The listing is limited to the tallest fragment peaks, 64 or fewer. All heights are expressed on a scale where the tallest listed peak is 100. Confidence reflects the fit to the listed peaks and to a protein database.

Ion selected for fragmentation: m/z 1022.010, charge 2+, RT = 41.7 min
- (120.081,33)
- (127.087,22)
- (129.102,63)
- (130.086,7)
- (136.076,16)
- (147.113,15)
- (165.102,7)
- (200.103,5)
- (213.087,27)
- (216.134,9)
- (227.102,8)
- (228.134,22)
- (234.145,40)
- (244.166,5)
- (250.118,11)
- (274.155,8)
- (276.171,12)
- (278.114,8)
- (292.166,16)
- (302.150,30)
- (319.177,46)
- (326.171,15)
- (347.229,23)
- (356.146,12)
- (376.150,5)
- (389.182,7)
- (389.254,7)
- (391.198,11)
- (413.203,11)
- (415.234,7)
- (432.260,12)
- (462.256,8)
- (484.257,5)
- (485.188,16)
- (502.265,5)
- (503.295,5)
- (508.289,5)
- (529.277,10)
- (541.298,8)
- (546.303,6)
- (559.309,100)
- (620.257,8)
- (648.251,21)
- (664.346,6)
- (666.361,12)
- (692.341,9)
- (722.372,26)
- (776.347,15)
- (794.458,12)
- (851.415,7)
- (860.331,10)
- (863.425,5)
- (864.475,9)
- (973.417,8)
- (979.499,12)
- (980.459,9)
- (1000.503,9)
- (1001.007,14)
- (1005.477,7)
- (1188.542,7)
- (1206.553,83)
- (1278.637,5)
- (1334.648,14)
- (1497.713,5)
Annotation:
- 147.113: y1+
- 234.145: y2+
- 347.229: y3+
- 462.256: y4+
- 559.309: y5+
- 722.372: y6+
- 851.415: y7+
- 980.459: y8+
- 1206.553: y10+
- 1334.648: y11+
- 1497.713: y12+
- 319.177: b2+
- 432.260: b3+
- 546.303: b4+
- 129.102: y1-H2O+
- 130.086: y1-NH3+
- 216.134: y2-H2O+
- 541.298: y5-H2O+
- 1188.542: y10-H2O+
- 302.150: b2-NH3+
- 415.234: b3-NH3+
- 529.277: b4-NH3+
- 692.341: b5-NH3+
- 213.087: int(PD)
- 227.102: int(PE)
- 228.134: int(LN)
- 250.118: int(NY-CO)
- 278.114: int(NY)
- 292.166: int(YK)
- 326.171: int(PDL)
- 356.146: int(PEE)
- 376.150: int(YPD)
- 391.198: int(LNY)
- 413.203: int(PDLS)
- 485.188: int(PEEE)
- 648.251: int(PEEEY)
- 120.081: F immonium
- 136.076: Y immonium
Proposed peptide: [Carbamyl]-FKLNYKPEEEYPDLSK [98%]
Elemental formula: C94H139N21O30; Monoisotopic mass: 2041.9997 Da; Explained intensity: 77%; Bonds covered: 13 of 15; From protein: Creatine kinase M-type (CKM, P06732); Protein positions: 10-25; Organism: Homo sapiens; Residues whose order the peaks leave open: F1-K2, P7-E8

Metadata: Derived from Homo sapiens. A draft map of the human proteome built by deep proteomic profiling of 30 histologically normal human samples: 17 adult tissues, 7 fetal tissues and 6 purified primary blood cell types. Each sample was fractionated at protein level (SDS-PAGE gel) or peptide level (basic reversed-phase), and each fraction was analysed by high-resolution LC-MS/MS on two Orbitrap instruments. Recorded for this sample: clinical group: histologically normal; time: adult; material: esophagus; extract: basic reversed-phase peptide fractionation; method: basic reversed-phase fractionation, LTQ Orbitrap Velos; fraction: 09. Enzyme used for proteolysis: trypsin. Fragmentation was done with HCD.